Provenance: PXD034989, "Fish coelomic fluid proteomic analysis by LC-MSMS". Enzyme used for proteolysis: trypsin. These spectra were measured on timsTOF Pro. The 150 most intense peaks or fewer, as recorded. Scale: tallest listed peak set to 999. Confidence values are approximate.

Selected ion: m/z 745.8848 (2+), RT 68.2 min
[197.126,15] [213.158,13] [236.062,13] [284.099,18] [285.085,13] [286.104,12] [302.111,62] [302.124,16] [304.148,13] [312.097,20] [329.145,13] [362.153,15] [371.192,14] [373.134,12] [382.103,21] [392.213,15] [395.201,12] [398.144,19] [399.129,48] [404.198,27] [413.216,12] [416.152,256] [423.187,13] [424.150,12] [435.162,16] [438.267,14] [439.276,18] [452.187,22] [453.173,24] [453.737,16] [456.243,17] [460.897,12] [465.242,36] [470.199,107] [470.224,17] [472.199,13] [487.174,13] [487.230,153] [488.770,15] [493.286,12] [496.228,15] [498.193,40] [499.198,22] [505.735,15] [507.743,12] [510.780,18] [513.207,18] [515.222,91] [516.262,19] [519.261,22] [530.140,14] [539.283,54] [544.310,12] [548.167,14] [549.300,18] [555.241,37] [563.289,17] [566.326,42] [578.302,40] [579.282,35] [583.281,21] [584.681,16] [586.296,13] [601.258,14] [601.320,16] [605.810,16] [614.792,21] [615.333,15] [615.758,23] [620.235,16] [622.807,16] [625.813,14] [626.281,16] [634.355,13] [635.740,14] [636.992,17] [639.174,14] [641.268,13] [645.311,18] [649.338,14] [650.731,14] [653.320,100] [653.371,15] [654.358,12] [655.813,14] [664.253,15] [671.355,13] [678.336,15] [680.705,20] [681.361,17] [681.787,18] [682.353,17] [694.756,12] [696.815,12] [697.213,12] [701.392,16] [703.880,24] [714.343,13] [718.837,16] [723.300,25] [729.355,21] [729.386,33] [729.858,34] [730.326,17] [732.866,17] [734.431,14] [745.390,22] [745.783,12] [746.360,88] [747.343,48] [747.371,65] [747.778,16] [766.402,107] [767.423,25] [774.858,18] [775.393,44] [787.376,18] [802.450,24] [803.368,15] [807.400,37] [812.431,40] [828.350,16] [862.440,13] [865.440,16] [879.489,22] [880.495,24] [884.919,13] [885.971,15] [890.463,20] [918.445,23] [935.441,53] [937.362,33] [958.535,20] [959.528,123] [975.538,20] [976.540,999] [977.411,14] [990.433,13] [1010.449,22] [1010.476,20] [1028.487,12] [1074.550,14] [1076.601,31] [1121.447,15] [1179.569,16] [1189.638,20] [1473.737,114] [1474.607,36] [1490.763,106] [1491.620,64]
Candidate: WDNVPILNQYTK
Match confidence: 0.99
Mods: none; Chemical formula: C69H103N17O20; Calculated monoisotopic mass: 1489.7565 Da; Precursor error: -1.0 ppm; Intensity explained: 43%; Backbone bonds with an ion: 7 of 11; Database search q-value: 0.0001; Residues the ladder does not order: W1-D2, Q9-K12
Peak assignments:
197.126,internal VP
284.099,b2-H2O
302.111,b2
329.145,internal DNV
398.144,b3-H2O
399.129,b3-NH3
416.152,b3
438.267,internal PILN
488.770,y8^2+
498.193,b4-NH3
499.198,b4-NH3 iso1
515.222,b4
539.283,y4
566.326,internal PILNQ
653.320,y5
729.386,internal PILNQY
766.402,y6
879.489,y7
880.495,y7 iso1
935.441,b8-NH3
958.535,y8-H2O
959.528,y8-NH3
976.540,y8
1189.638,y10